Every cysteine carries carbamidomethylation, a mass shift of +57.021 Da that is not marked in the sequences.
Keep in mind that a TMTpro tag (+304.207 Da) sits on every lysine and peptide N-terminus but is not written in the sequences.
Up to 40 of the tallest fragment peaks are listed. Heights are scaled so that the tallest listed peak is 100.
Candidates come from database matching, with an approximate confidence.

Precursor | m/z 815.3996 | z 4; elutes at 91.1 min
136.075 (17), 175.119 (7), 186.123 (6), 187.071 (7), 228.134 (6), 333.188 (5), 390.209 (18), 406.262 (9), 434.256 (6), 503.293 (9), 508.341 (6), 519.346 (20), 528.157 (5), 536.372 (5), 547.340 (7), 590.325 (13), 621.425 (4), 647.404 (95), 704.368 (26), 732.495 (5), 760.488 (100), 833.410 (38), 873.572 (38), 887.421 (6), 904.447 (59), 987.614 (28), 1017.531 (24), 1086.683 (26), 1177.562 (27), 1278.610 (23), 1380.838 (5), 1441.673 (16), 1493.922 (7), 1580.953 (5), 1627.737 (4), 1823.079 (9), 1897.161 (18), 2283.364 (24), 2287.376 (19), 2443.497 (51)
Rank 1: TLQLLNVGEEDDGEYTCLAENSLGSAR, high
Modified residues: only the fixed ones | Molecular formula: C130[13C]7H221N35[15N]2O52S | Precursor mass error: +0.3 ppm | Cleavages seen: 20 of 26 | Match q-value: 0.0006 | Precursor neutral mass: 3257.569 Da | Residues the ladder does not order: G8-D12, G13-E14, S25-A26
Identified fragments:
136.075 17 Y immonium
175.119 7 y1
186.123 6 n/a
187.071 7 int(GE)
228.134 6 int(LN)
333.188 5 y3
390.209 18 y4
406.262 9 b1
434.256 6 n/a
503.293 9 y5
508.341 6 n/a
519.346 20 b2
528.157 5 n/a
536.372 5 n/a
547.340 7 n/a
590.325 13 y6
621.425 4 n/a
647.404 95 b3
704.368 26 y7
732.495 5 a4
760.488 100 b4
833.410 38 y8
873.572 38 b5
887.421 6 y9-17
904.447 59 y9
987.614 28 b6
1017.531 24 y10
1086.683 26 b7
1177.562 27 y11
1278.610 23 y12
1380.838 5 n/a
1441.673 16 y13
1493.922 7 n/a
1580.953 5 n/a
1627.737 4 y15
1823.079 9 n/a
1897.161 18 n/a
2283.364 24 n/a
2287.376 19 n/a
2443.497 51 n/a

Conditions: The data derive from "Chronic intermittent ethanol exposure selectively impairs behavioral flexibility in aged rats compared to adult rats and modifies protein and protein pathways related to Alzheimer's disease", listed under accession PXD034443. This sample is of Rattus norvegicus origin. Experimental condition: material: hippocampus; time: aged (70 weeks old at start); tmt mix: ethanol gavage and water gavage rats; fraction: 19. The digest was prepared with trypsin. The mass spectrometer used for acquisition was Q Exactive HF.